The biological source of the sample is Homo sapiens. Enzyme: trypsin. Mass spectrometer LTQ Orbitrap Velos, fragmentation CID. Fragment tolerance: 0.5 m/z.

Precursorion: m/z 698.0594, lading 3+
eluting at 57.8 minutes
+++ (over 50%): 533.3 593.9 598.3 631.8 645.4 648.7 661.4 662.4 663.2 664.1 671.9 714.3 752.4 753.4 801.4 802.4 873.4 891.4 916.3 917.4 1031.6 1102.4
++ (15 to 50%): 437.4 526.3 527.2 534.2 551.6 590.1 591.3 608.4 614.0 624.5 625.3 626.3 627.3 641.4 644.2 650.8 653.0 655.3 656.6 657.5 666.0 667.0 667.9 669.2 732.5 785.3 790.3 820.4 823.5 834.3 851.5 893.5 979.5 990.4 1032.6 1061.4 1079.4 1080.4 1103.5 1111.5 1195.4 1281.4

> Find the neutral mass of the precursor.
2091.156 Da, found by subtracting 1.00728 from the m/z and multiplying the difference by 3.

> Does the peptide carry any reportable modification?
Yes, it bears a heavy SILAC label on R1, a SILAC label on K17 and a SILAC label on K18.

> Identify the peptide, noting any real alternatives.
- R[Label:13C(6)]VEAAQETVADYQQTIK[Label:2H(4)]K[Label:2H(4)]	confident

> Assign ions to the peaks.
1102.4  y9
916.3  y7 or y16²⁺
661.4  b6
1031.6  y8
533.3  b5
891.4  b8
790.3  b7
625.3  y5
990.4  b9
1032.6  y8 M+1
1103.5  y9 M+1
534.2  b5 M+1
851.5  y15²⁺
608.4  y5-NH3
1061.4  b10

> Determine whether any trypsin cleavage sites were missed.
It has none.